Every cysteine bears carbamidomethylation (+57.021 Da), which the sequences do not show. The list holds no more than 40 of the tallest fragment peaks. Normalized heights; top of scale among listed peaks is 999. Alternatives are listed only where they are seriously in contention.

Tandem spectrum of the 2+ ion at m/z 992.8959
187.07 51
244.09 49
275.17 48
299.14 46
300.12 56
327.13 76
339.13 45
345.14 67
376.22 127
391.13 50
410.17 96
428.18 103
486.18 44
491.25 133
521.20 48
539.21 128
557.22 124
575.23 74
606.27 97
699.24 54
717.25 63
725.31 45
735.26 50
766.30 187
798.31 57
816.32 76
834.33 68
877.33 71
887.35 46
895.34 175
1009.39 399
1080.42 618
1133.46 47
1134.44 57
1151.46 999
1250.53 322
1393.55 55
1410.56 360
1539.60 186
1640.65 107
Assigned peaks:
| m/z | ion |
|---|---|
| 187.07 | b2 |
| 244.09 | b3 |
| 275.17 | y2 |
| 327.13 | b4-H2O |
| 345.14 | b4 |
| 376.22 | y3 |
| 391.13 | TEC internal |
| 428.18 | b5-H2O |
| 491.25 | y4 |
| 557.22 | b6-H2O |
| 575.23 | b6 |
| 606.27 | y5 |
| 717.25 | b7-H2O |
| 735.26 | b7 |
| 766.30 | y6 |
| 816.32 | b8-H2O |
| 834.33 | b8 |
| 877.33 | y7-H2O |
| 887.35 | b9-H2O |
| 895.34 | y7 |
| 1009.39 | y8 |
| 1080.42 | y9 |
| 1133.46 | y10-H2O |
| 1134.44 | y10-NH3 |
| 1151.46 | y10 |
| 1250.53 | y11 |
| 1410.56 | y12 |
| 1539.60 | y13 |
| 1640.65 | y14 |
Possible identities:
1) ADGTTECVAANECDDTQK (high, 99%)
Modifications: only the fixed ones
Calculated monoisotopic mass: 1983.7786 Da
Bonds covered: 15 of 17
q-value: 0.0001
Protein match: VSP with INR (GL50803_0014586, A0A644F893)
Protein positions: 252-269
Precursor neutral mass: 1983.777 Da
Order not fixed by the main ion series: A1-D2, Q17-K18

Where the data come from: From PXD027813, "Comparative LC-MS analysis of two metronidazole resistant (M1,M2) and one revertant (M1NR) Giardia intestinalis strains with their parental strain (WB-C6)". Species: Giardia lamblia ATCC 50803. Conditions of this sample: material: trophozoite cells; medium: TYI-S-33; strain: WB-C6; genotype: parental, metronidazole sensitive. Enzymatic digestion was performed using trypsin. Which instrument and fragmentation? Q Exactive Plus and HCD.